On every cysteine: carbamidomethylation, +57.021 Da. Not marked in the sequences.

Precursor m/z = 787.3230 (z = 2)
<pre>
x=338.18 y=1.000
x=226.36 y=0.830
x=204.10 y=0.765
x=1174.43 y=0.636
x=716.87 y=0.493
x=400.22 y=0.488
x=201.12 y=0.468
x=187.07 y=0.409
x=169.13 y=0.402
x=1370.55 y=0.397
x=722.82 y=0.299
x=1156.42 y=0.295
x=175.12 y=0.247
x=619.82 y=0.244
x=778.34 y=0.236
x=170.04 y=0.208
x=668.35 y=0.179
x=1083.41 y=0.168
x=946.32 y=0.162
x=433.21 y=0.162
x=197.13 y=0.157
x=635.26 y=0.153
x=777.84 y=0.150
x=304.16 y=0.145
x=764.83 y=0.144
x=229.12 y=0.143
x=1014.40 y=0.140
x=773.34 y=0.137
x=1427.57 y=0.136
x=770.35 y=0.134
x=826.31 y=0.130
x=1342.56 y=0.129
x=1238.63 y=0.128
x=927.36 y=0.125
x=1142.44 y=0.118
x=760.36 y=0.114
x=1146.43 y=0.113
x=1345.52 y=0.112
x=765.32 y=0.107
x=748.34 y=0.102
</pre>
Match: DIGCDQHTSCPVGQ, 0.99
Modifications: only the fixed ones
Intensity explained: 47%
Bonds covered: 7 of 13
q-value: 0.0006
Observed mass: 1572.631 Da
Specificity: one end was not made by the enzyme
Order not fixed by the main ion series: D1-I2, G3-H7, P11-V12
Ion assignments: 169.13 = internal-PV-CO; 187.07 = y2-NH3; 197.13 = internal-PV; 201.12 = a2; 204.10 = y2; 229.12 = b2; 400.22 = y4; 826.31 = b7; 927.36 = b8; 1014.40 = b9; 1146.43 = a10; 1156.42 = b10-H2O; 1174.43 = b10; 1342.56 = a12; 1345.52 = y12; 1370.55 = b12; 1427.57 = b13

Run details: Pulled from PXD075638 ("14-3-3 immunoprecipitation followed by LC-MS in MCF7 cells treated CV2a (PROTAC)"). The origin of the sample is Homo sapiens. The protease here was trypsin. The instrument in this experiment was Orbitrap Exploris 480; ions were fragmented by HCD.